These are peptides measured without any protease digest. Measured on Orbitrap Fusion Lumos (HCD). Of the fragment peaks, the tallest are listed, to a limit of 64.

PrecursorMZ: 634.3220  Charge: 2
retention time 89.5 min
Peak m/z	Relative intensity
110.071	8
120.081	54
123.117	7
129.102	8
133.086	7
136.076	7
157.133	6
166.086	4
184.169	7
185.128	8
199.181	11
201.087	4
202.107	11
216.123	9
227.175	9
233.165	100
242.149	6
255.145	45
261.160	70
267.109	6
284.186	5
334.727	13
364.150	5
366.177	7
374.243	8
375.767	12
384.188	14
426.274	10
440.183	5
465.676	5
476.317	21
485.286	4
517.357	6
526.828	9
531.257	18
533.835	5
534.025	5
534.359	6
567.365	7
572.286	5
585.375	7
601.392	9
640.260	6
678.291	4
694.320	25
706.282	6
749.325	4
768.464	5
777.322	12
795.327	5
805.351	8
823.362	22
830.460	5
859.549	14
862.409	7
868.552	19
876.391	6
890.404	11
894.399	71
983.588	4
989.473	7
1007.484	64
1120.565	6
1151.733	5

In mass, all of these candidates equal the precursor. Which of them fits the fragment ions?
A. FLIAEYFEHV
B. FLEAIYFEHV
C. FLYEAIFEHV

A = FLIAEYFEHV. b and y ions matched: 10 for A, 7 for B and 6 for C.

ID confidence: 0.99
What each peak is: imm(H) at 110.071, imm(F) at 120.081, imm(Y) at 136.076, int(IA-CO) at 157.133, int(IA) at 185.128, int(LI-CO) at 199.181, int(AE) at 201.087, int(LI) at 227.175, a(2) at 233.165, y(2) at 255.145, b(2) at 261.160, int(EH) at 267.109, int(AEY) at 364.150, y(3)-H2O at 366.177, b(3) at 374.243, y(3) at 384.188, int(EYF) at 440.183, y(4) at 531.257, y(5) at 694.320, y(6)-H2O at 805.351, y(6) at 823.362, y(7)-H2O at 876.391, y(7) at 894.399, y(8)-H2O at 989.473, y(8) at 1007.484, y(9) at 1120.565